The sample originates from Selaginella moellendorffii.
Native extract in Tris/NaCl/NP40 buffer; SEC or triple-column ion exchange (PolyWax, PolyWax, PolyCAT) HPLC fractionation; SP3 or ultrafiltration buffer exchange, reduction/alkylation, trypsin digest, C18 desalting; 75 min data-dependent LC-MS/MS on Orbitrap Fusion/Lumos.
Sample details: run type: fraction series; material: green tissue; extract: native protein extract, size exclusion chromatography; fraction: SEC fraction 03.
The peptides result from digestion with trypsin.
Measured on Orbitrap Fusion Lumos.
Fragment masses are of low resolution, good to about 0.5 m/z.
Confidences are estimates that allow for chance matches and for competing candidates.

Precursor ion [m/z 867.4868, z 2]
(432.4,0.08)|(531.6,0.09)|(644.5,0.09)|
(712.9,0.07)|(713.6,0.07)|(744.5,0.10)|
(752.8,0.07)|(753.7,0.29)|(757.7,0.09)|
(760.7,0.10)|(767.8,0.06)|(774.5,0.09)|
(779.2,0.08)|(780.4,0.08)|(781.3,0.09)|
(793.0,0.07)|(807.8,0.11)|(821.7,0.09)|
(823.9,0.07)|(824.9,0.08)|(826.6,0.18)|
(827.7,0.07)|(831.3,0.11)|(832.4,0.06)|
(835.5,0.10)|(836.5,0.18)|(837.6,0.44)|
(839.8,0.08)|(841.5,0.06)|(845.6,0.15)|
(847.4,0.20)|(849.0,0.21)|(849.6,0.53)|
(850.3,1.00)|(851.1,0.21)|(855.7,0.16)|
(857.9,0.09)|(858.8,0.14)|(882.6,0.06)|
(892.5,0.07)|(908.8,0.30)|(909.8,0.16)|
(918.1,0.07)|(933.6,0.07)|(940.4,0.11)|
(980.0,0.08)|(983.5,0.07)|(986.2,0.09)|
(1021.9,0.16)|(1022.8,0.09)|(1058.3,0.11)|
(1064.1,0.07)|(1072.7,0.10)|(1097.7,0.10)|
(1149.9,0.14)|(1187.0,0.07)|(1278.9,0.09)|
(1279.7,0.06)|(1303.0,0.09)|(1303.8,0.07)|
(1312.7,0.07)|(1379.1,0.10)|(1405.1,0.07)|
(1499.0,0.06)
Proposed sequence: VEQVEQLTYLVTIAK
Reliability: confident, 99%
Molecular formula: C79H132N18O25
Mass error: -1.2 ppm
Share of listed intensity explained: 29%
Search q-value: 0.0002
Observed mass: 1732.959 Da
Residues whose order the peaks leave open: V1-E2, Q3-V4, T12-K15
Annotation: 432.4 [y4+] | 531.6 [y5+] | 644.5 [y6+] | 713.6 [b6+] | 753.7 [y13++] | 807.8 [y7+] | 826.6 [b7+] | 827.7 [b7+ iso1] | 858.8 [prec-H2O++] | 908.8 [y8+] | 909.8 [y8+ iso1] | 1021.9 [y9+] | 1022.8 [y9+ iso1] | 1072.7 [b9-H2O+] | 1149.9 [y10+] | 1278.9 [y11+] | 1279.7 [y11+ iso1] | 1303.0 [b11+] | 1303.8 [b11+ iso1] | 1499.0 [b13-H2O+]